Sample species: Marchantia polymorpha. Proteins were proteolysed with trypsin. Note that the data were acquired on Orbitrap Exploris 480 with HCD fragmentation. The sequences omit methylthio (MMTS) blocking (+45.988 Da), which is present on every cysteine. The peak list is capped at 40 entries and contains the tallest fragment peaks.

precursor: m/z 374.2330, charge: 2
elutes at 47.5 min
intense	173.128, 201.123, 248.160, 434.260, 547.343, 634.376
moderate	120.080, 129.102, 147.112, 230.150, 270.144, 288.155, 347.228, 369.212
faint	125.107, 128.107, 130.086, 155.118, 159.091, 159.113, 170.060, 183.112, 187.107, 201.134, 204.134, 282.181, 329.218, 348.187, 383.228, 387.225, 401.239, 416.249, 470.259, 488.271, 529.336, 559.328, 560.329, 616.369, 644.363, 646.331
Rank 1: LSLSVTK (98%)
Modifications: none
Calculated mass: 746.4538 Da
Ions assigned: {"634.376": "y(6)+", "248.160": "y(2)+", "173.128": "a(2)+", "434.260": "y(4)+", "201.123": "b(2)+", "547.343": "y(5)+", "288.155": "SLS internal", "270.144": "SLS-H2O internal", "147.112": "y(1)+", "347.228": "y(3)+", "129.102": "y(1)-H2O+", "230.150": "y(2)-H2O+", "616.369": "y(6)-H2O+", "130.086": "y(1)-NH3+", "183.112": "b(2)-H2O+", "187.107": "SV internal", "159.113": "SV-CO internal", "401.239": "b(4)+", "383.228": "b(4)-H2O+", "416.249": "y(4)-H2O+", "529.336": "y(5)-H2O+", "387.225": "SLSV internal", "329.218": "y(3)-H2O+"}